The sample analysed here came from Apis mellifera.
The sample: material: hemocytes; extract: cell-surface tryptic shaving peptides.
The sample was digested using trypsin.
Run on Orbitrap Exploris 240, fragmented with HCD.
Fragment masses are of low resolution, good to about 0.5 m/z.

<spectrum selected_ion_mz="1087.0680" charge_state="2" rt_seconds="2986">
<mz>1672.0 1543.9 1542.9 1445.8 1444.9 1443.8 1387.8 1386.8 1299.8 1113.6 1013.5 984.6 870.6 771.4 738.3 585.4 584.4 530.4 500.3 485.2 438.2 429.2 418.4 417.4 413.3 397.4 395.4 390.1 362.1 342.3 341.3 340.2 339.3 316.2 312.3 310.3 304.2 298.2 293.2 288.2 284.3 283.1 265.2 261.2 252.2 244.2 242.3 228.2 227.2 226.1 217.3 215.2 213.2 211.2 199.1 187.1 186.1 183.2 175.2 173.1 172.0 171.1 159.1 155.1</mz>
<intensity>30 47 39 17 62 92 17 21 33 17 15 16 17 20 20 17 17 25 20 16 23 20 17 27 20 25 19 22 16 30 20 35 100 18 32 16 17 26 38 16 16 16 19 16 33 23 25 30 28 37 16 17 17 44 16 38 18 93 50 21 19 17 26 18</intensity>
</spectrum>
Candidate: YEPIQVGSWENVQIIIER - high, 99%
PTMs: none; Precursor mass error: -0.0 ppm; Share of listed intensity explained: 34%; Bond coverage: 14 of 17; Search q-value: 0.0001; Organism: Apis mellifera; Neutral mass: 2172.121 Da; Residues whose order the peaks leave open: Y1-E2, I4-Q5, Q13-I14
Assignments:
- 175.2: y1 +R
- 304.2: y2 +E
- 417.4: y3 +I
- 530.4: y4 +I
- 771.4: y6 +QI
- 870.6: y7 +V
- 984.6: y8 +N
- 1113.6: y9 +E
- 1299.8: y10 +W
- 1386.8: y11 +S
- 1443.8: y12 +G
- 1542.9: y13 +V
- 293.2: b2 +YE
- 390.1: b3 +P
- 485.2: b4-H2O
- 265.2: a2
- 362.1: a3
- 159.1: immonium W
- 1387.8: y11 13C
- 1444.9: y12 13C